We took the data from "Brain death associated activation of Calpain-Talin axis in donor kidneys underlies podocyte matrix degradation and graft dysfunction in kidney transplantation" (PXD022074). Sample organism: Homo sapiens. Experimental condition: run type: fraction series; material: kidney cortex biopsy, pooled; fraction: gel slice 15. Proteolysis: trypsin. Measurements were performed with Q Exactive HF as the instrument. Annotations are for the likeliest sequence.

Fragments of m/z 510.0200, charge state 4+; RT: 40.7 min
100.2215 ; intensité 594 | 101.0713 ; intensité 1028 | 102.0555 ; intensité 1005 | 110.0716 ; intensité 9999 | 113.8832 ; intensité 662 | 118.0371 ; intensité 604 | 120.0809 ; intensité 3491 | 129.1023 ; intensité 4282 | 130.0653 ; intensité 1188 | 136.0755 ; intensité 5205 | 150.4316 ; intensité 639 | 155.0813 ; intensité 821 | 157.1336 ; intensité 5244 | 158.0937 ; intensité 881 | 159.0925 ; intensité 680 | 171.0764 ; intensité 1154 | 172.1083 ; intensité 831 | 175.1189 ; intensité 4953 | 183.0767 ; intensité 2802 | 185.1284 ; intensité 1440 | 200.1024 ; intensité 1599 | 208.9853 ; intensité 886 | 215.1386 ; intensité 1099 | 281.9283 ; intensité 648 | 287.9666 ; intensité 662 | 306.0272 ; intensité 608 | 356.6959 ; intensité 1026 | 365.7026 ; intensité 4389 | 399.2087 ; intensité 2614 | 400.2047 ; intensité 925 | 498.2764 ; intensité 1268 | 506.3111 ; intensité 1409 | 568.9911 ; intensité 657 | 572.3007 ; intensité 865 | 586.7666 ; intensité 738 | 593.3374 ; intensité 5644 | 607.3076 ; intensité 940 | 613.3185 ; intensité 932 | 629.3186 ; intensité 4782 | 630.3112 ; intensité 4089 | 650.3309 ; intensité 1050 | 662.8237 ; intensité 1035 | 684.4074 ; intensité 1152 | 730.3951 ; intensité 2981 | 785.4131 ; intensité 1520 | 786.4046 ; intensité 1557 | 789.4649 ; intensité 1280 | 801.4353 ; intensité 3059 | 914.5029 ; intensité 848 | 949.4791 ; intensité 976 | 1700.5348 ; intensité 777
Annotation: 175.12 = y1, 506.31 = y4, 593.34 = y5, 730.40 = y6, 365.70 = y6^2, 801.44 = y7, 914.50 = y8, 613.32 = y16^3, 200.10 = b2, 158.09 = y1-17, 356.70 = y6-18^2, 183.08 = b2-17, 172.11 = a2, 157.13 = internal AL-28, 185.13 = internal AL, 101.07 = imm. Q, 102.06 = imm. E, 110.07 = imm. H, 120.08 = imm. F
Match: AQDEHTKEALLAHSFLAR
ID confidence: high, 90%
Modified residues: none | Chemical formula: C89H141N27O28 | Precursor mass error: +3.4 ppm | Bonds covered: 7 of 17 | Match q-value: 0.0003 | From protein: Transmembrane protein 143 (TMEM143, Q96AN5) | Position in protein: 361-378 | Measured neutral mass: 2036.051 Da | Order not shown by the fragments: A1-Q2, D3-L10, F15-A17